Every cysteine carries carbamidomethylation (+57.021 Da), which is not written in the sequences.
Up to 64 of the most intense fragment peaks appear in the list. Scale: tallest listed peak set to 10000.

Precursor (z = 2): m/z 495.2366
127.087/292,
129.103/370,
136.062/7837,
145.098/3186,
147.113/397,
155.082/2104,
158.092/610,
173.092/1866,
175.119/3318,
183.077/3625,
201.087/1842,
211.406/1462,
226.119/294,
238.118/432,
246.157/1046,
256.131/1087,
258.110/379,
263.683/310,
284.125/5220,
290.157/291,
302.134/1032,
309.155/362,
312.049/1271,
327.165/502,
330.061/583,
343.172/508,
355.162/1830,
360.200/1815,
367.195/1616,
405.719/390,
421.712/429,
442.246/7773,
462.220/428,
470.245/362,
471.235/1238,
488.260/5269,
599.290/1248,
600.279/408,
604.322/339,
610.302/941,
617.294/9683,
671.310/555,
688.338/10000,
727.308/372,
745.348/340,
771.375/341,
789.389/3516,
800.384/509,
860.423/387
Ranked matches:
#1 (ac)-SATAEQNAR: firm, 99%
Theoretical neutral mass: 988.4574 Da | Matched intensity: 52% | Bond coverage: 8 of 8 | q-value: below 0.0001 | Source protein: Cytochrome c-type biogenesis protein CcmE (ccmE, Q57ED2) | Order not fixed by the main ion series: none
Peak labels:
127.087/292 <unknown>,
129.103/370 <unknown>,
136.062/7837 <unknown>,
145.098/3186 <unknown>,
147.113/397 <unknown>,
155.082/2104 <unknown>,
158.092/610 <y1-NH3+>,
173.092/1866 <a2+>,
175.119/3318 <y1+>,
183.077/3625 <b2-H2O+>,
201.087/1842 <b2+>,
211.406/1462 <unknown>,
226.119/294 <unknown>,
238.118/432 <unknown>,
246.157/1046 <y2+>,
256.131/1087 <unknown>,
258.110/379 <int. EQ>,
263.683/310 <unknown>,
284.125/5220 <b3-H2O+>,
290.157/291 <unknown>,
302.134/1032 <b3+>,
309.155/362 <y5++>,
312.049/1271 <unknown>,
327.165/502 <unknown>,
330.061/583 <unknown>,
343.172/508 <y3-NH3+>,
355.162/1830 <b4-H2O+>,
360.200/1815 <y3+>,
367.195/1616 <unknown>,
405.719/390 <unknown>,
421.712/429 <y8-H2O++>,
442.246/7773 <unknown>,
462.220/428 <unknown>,
470.245/362 <y4-H2O+>,
471.235/1238 <y4-NH3+>,
488.260/5269 <y4+>,
599.290/1248 <y5-H2O+>,
600.279/408 <y5-NH3+>,
604.322/339 <unknown>,
610.302/941 <unknown>,
617.294/9683 <unknown>,
671.310/555 <y6-NH3+>,
688.338/10000 <y6+>,
727.308/372 <unknown>,
745.348/340 <unknown>,
771.375/341 <y7-H2O+>,
789.389/3516 <y7+>,
800.384/509 <unknown>,
860.423/387 <y8+>

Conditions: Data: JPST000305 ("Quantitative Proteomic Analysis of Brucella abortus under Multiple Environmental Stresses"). Sample: Brucella abortus. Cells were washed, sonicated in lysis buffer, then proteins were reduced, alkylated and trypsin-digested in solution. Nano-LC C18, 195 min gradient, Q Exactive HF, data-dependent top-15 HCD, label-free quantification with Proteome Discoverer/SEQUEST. Conditions of this sample: strain: 104-M; material: cells. Digestion was done with trypsin.